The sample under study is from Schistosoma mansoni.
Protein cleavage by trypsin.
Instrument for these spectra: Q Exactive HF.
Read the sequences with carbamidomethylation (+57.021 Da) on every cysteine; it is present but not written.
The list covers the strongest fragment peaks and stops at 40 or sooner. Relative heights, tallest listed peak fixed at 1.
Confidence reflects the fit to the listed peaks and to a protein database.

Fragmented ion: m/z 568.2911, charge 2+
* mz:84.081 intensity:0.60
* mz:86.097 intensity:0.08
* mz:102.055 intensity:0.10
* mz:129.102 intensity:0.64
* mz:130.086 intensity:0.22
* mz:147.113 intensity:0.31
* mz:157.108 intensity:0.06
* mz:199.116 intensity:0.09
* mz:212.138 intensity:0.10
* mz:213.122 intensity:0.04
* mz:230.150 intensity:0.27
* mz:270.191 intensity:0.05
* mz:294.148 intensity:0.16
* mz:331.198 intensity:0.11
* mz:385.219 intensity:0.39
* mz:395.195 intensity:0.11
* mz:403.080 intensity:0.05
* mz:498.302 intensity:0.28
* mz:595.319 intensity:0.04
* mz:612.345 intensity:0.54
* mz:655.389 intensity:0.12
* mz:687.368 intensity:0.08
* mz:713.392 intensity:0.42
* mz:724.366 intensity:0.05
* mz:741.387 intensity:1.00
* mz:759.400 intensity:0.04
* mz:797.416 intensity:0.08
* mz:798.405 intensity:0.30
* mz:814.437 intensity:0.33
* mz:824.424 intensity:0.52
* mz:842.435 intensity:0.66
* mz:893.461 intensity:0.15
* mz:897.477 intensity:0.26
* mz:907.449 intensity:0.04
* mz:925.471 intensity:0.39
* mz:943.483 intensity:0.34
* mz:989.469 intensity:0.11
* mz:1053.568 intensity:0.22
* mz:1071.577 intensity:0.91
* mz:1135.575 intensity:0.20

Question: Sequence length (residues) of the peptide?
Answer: Length: 9 residues.

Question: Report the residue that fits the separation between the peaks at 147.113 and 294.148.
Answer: The step is 147.035; methionine (M) with oxidation has residue mass 147.035 and matches it.

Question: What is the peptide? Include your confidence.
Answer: RLDINETM[Oxidation]K
Certainty: very high

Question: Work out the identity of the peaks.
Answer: 84.08 [immonium K-NH3], 86.10 [immonium L/I], 102.06 [immonium E], 129.10 [y1-H2O], 130.09 [y1-NH3], 147.11 [y1], 230.15 [y2-CH4SO], 270.19 [b2], 294.15 [y2], 331.20 [y3-CH4SO], 385.22 [b3], 395.20 [y3], 498.30 [b4], 595.32 [b5-NH3], 612.35 [b5], 687.37 [y6-CH4SO], 713.39 [a6], 724.37 [b6-NH3], 741.39 [b6], 814.44 [a7], 824.42 [b7-H2O], 842.44 [b7], 925.47 [b8-CH4SO], 989.47 [b8], 1135.58 [parent]

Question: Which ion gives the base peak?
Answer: m/z 741.387 corresponds to b6, i.e. the first 6 residues (RLDINE), charge 1+.

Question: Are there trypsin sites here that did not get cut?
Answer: Yes, 1: after R1.